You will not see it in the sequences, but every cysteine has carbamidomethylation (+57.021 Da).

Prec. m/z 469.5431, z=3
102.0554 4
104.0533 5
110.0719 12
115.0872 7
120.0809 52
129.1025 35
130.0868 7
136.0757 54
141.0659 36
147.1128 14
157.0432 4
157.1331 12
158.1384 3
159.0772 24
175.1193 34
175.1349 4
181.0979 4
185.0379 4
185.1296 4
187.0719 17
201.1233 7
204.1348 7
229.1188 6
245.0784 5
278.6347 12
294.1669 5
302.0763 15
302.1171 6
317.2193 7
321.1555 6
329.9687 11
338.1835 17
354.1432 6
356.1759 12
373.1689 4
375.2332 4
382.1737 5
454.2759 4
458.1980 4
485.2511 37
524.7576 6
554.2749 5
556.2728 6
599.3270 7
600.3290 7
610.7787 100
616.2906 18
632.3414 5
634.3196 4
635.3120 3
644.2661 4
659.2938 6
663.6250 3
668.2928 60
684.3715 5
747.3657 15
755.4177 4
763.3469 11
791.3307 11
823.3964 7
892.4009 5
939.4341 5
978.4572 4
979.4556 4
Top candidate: ADGDREFMFYR
Confidence in the match: very strong, 99%
Could also be: none close
Modified residues: none
Formula: C62H87N17O19S
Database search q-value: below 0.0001
Species: Arabidopsis thaliana
Observed mass: 1405.607 Da
Order not shown by the fragments: G3-D4
Peak assignments: 102.0554: imm(E), 104.0533: imm(M), 120.0809: imm(F), 136.0757: imm(Y), 159.0772: a2, 175.1193: y1, 187.0719: b2, 321.1555: y2-NH3, 338.1835: y2, 458.1980: int(GDRE), 485.2511: y3, 524.7576: y7 2+, 610.7787: y9 2+, 616.2906: y4, 644.2661: b6, 659.2938: y10-H2O 2+, 668.2928: y10 2+, 791.3307: b7, 892.4009: y6

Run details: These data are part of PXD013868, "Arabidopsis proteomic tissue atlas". The analysed material came from Arabidopsis thaliana. Tissues homogenized, trypsin digested; full proteome fractionated by hydrophilic strong anion exchange (24 fractions), phosphopeptides IMAC-enriched and basic RP fractionated; native SEC (Superose 6, 80 fractions); DDA on Q Exactive HF. Protein cleavage by trypsin. Acquisition details: instrument Q Exactive HF, fragmentation HCD.